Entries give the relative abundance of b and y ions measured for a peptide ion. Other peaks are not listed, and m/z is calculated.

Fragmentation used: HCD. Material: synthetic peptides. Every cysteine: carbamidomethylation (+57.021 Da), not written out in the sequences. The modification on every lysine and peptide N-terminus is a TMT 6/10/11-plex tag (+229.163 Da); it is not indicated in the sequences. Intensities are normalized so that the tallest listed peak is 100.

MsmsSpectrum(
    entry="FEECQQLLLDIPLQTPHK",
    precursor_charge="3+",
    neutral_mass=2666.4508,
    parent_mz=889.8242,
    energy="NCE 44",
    mass=[257.171,305.697,376.276,377.239,506.281,513.335,610.387,635.324,711.435,795.354,839.494,923.413,952.578,1049.630,1051.472,1164.556,1277.640,1505.751],
    i=[14,6,64,12,31,41,100,65,14,35,6,37,4,18,58,25,8,9],
    ion=["y2++","y3++","y1","b1","b2","y2","y3","b3","y4","b4","y5","b5","y6","y7","b6","b7","b8","b10"]
)

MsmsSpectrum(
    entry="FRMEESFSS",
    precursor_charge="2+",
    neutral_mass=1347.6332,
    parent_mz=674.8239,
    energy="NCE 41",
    mass=[106.050,193.082,340.150,377.239,397.215,461.736,505.252,533.340,578.787,622.303,664.380,793.423,922.465,1009.497],
    i=[58,88,5,47,81,100,93,26,23,14,9,30,65,40],
    ion=["y1","y2","y3","b1","b4++","b5++","b6++","b2","b7++","b8++","b3","b4","b5","b6"]
)

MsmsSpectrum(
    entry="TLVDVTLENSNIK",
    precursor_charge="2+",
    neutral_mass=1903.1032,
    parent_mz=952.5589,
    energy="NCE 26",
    mass=[331.218,376.276,444.302,489.360,543.370,603.403,658.397,690.435,757.466,787.454,804.478,858.513,933.520,971.597,1046.604,1100.640,1147.652,1214.683,1246.720,1361.747,1415.758,1460.816,1528.842,1573.900],
    i=[27,66,36,15,46,9,100,13,39,3,32,25,32,19,24,25,41,8,57,38,10,18,18,12],
    ion=["b1","y1","b2","y2","b3","y3","b4","y4","b5","y12++","y5","b6","y6","b7","y7","b8","y8","b9","y9","y10","b11","y11","b12","y12"]
)

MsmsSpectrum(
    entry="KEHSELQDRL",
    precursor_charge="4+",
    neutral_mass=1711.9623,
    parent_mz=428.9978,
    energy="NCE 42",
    mass=[132.102,266.148,285.181,288.203,294.218,314.192,358.739,403.230,427.268,470.784,531.289,535.306,587.428,644.373,716.471,773.415,860.447],
    i=[2,1,10,21,14,7,100,13,44,13,38,10,3,14,3,2,1],
    ion=["y1","y4++","b3+++","y2","b1++","b4+++","b2++","y3","b3++","b4++","y4","b5++","b1","y5","b2","y6","y7"]
)

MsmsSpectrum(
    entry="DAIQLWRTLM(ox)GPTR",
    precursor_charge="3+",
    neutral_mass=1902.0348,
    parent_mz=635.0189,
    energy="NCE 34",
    mass=[175.119,345.197,416.234,430.241,529.318,556.824,607.348,657.377,663.890,737.408,765.919,770.461,779.930,791.408,864.969],
    i=[100,40,40,40,60,60,20,100,40,60,40,60,40,40,20],
    ion=["y1","b1","b2","y4","b3","b7++","b8++","b4","b9++","b10++","b11++","b5","y13++","y7","b13++"]
)

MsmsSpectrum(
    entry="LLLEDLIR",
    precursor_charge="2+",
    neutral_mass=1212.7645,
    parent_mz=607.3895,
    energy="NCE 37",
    mass=[175.119,288.203,343.254,401.287,456.338,516.314,569.422,645.357,698.465,758.441,813.492,871.525,926.576,1039.660],
    i=[46,3,24,51,21,12,17,6,14,15,100,26,35,11],
    ion=["y1","y2","b1","y3","b2","y4","b3","y5","b4","y6","b5","y7","b6","b7"]
)

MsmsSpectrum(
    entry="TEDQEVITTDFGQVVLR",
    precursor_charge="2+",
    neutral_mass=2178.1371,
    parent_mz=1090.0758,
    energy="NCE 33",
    mass=[175.119,331.218,460.260,575.287,703.346,818.488,832.389,931.457,933.515,1034.563,1044.541,1135.611,1145.589,1248.695,1347.763,1361.663,1604.864],
    i=[23,15,23,100,15,92,46,46,8,8,38,31,8,23,15,23,15],
    ion=["y1","b1","b2","b3","b4","y7","b5","b6","y8","y9","b7","y10","b8","y11","y12","b10","y14"]
)

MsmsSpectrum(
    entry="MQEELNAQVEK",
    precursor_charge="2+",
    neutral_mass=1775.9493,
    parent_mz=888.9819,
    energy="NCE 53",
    mass=[361.211,376.276,489.269,505.318,604.387,618.312,747.354,860.439,974.481,1045.519],
    i=[100,24,56,9,3,44,34,6,7,1],
    ion=["b1","y1","b2","y2","y3","b3","b4","b5","b6","b7"]
)

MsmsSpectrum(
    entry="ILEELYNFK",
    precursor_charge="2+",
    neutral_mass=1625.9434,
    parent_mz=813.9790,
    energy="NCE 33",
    mass=[343.254,376.276,456.338,523.344,585.381,637.387,714.424,800.450,827.508,913.534,990.571,1042.577,1104.614,1171.620,1251.682,1284.704],
    i=[100,46,42,27,35,30,36,27,25,14,10,11,7,11,3,11],
    ion=["b1","y1","b2","y2","b3","y3","b4","y4","b5","y5","b6","y6","b7","y7","b8","y8"]
)

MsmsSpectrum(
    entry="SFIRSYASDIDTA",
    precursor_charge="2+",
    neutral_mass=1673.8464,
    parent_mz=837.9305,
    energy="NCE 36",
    mass=[191.103,317.202,464.271,492.279,527.798,571.314,577.355,628.827,685.369,742.883,793.407,1054.588,1098.506,1256.647,1358.659,1484.758],
    i=[8,4,4,3,2,2,5,100,7,77,6,1,2,13,1,3],
    ion=["y2","b1","b2","b6++","b7++","b8++","b3","b9++","b10++","b11++","b12++","b7","y10","b9","y12","b11"]
)

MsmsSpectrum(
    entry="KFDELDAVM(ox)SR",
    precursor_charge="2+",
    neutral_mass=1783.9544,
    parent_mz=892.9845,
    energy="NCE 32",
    mass=[175.119,262.151,409.186,579.292,587.428,603.842,639.361,688.895,694.319,734.497,762.413,805.929,807.403,849.523,936.445,978.566,1051.472,1091.650,1198.541,1206.677,1277.714,1376.783,1610.850],
    i=[12,7,2,51,21,20,17,23,4,5,10,5,7,63,24,15,3,5,10,100,12,15,7],
    ion=["y1","y2","y3","y5","b1","b6++","b7++","b8++","y6","b2","b9++","b10++","y7","b3","y8","b4","y9","b5","y10","b6","b7","b8","b10"]
)

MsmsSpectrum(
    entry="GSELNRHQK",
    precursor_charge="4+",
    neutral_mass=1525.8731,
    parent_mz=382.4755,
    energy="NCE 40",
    mass=[321.200,374.224,376.276,399.251,443.751,456.272,503.266,504.334,512.814,616.350,641.393,730.393],
    i=[13,75,100,13,10,46,42,38,19,6,20,7],
    ion=["y3++","b2","y1","y4++","b6++","y5++","b3","y2","y6++","b4","y3","b5"]
)

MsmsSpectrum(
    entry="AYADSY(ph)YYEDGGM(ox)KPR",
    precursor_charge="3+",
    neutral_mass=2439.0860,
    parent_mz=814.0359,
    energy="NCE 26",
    mass=[175.119,272.172,301.207,315.218,445.758,464.271,503.271,535.308,567.792,649.324,650.335,730.856,895.887,953.400,980.396,988.919,1005.535,1070.450,1084.968,1306.523,1550.593],
    i=[2,7,5,2,100,3,18,3,3,3,12,2,10,2,3,2,2,2,2,2,17],
    ion=["y1","y2","b1","y3++","y6++","b2","y7++","b3","y8++","y9++","b4","y10++","y12++","y13++","b6","y14++","y7","y15++","b14++","b8","b10"]
)